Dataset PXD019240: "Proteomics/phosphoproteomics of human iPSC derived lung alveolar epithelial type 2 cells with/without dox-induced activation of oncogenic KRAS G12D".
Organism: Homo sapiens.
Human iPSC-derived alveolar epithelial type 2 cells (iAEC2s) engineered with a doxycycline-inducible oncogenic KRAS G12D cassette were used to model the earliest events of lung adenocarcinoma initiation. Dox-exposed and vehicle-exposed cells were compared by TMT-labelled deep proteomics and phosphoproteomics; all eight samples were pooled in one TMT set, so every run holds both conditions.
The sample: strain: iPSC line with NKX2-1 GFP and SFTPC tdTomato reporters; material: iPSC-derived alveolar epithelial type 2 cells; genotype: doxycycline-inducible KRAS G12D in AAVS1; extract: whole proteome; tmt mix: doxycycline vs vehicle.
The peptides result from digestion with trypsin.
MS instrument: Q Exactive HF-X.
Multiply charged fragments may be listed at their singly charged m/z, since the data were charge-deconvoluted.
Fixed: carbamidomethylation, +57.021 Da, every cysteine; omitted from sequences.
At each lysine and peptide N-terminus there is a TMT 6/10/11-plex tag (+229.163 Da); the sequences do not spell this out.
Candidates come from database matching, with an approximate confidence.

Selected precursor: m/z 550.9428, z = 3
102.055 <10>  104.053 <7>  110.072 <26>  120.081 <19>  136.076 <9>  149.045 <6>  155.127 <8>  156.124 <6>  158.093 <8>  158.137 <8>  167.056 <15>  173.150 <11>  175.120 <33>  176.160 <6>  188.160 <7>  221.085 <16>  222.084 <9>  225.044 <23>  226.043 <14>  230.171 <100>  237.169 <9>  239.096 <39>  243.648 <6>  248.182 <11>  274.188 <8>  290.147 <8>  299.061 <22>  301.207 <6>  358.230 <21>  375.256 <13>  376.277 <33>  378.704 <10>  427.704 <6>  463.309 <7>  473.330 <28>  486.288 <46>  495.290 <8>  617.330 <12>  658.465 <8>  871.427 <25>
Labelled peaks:
| m/z | ion |
|---|---|
| 175.12 | y1 +R |
| 274.19 | y2 +V |
| 358.23 | b1 +Q |
| 486.29 | b2 +Q |
| 617.33 | b3 +M |
| 158.09 | y1-NH3 |
| 102.06 | imm. E |
| 104.05 | imm. M |
| 230.17 | intact tag |
Best candidate: QQMLENQM[+15.9949]EVR
Estimated probability: 0.98
Chemical formula: C64[13C]4H116N19[15N]O23S2
Monoisotopic mass: 1649.8068 Da
Error: -0.1 ppm
Intensity explained: 37%
Bond coverage: 5 of 10
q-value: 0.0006
Source protein: Spectrin beta chain, non-erythrocytic 1 (SPTBN1, Q01082)
Residues: 1422-1432
Protein's organism: Homo sapiens
Order not fixed by the main ion series: L4-E9